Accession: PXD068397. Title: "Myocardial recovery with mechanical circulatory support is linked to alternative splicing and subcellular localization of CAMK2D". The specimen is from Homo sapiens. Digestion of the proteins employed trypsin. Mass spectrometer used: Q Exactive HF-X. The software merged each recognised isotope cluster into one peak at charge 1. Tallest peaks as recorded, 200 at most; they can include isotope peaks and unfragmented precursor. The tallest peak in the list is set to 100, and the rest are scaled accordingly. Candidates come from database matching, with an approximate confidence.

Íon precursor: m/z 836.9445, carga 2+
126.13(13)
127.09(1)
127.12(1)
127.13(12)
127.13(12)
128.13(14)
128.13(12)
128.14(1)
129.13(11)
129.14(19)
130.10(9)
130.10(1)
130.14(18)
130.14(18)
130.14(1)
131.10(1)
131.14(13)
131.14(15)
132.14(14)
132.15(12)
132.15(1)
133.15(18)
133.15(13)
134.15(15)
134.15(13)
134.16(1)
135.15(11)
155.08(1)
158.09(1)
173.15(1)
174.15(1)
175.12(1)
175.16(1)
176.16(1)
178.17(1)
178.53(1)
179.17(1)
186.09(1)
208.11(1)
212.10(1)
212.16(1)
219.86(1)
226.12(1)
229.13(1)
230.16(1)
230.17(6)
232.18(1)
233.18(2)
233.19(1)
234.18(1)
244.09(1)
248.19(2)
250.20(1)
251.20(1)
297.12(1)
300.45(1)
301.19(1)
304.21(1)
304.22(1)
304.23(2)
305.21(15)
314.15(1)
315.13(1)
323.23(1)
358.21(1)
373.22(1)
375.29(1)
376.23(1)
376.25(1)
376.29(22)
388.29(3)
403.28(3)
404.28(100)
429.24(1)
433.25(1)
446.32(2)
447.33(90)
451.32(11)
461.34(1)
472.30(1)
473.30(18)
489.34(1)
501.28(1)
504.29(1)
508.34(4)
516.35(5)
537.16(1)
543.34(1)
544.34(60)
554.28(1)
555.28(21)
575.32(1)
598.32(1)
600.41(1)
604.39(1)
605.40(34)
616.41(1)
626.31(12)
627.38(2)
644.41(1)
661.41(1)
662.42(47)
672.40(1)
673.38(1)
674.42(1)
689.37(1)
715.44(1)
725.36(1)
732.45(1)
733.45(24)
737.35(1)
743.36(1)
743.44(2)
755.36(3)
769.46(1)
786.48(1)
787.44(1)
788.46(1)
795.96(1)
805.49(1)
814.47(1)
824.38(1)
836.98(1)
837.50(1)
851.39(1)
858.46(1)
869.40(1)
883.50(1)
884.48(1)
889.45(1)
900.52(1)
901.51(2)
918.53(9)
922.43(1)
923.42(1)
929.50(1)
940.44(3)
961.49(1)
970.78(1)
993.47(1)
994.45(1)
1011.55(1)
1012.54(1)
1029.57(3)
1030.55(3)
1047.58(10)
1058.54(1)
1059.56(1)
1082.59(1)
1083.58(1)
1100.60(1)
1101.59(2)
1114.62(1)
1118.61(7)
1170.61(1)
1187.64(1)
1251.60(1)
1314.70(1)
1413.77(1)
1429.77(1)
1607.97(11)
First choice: [TMTpro]-VC[Trioxidation]AENAAGPGK[TMTpro]
Estimated probability: 0.90
Mass error: -0.2 ppm | Intensity explained: 70% | Bonds covered: 10 of 10 | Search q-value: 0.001 | From protein: Titin (TTN, Q8WZ42) | Residues: 15903-15913 | Species: Homo sapiens | Order not shown by the fragments: none
Peak annotations:
y1	451.32
y2	508.34
y3	605.40
y4	662.42
y5	733.45
y7	918.53
y8	1047.58
y9	1118.61
b1	404.28
b2	555.28
b3	626.31
b4	755.36
b5	869.40
b6	940.44
y4-H2O	644.41
y7-NH3	901.51
y8-H2O	1029.57
y8-NH3	1030.55
y9-H2O	1100.60
y9-NH3	1101.59
y10-H2O	1251.60
b4-H2O	737.35
b5-H2O	851.39
b6-H2O	922.43
b6-NH3	923.42
b7-H2O	993.47
b7-NH3	994.45
a1	376.29
a3	598.32
GP-CO internal	127.09
GP internal	155.08
NA-CO internal	158.09
NA internal	186.09
GPG internal	212.10
AGP internal	226.12
EN internal	244.09
AEN-H2O internal	297.12
NAAG internal	314.15
AEN internal	315.13
intact tag	305.21
reporter ion	126.13
reporter ion	127.12
reporter ion	127.13
reporter ion	127.13
reporter ion	128.13
reporter ion	128.13
reporter ion	128.14
reporter ion	129.13
reporter ion	129.14
reporter ion	130.14
reporter ion	130.14
reporter ion	130.14
reporter ion	131.14
reporter ion	131.14
reporter ion	132.14
reporter ion	132.15
reporter ion	132.15
reporter ion	133.15
reporter ion	133.15
reporter ion	134.15
reporter ion	134.15
reporter ion	134.16
reporter ion	135.15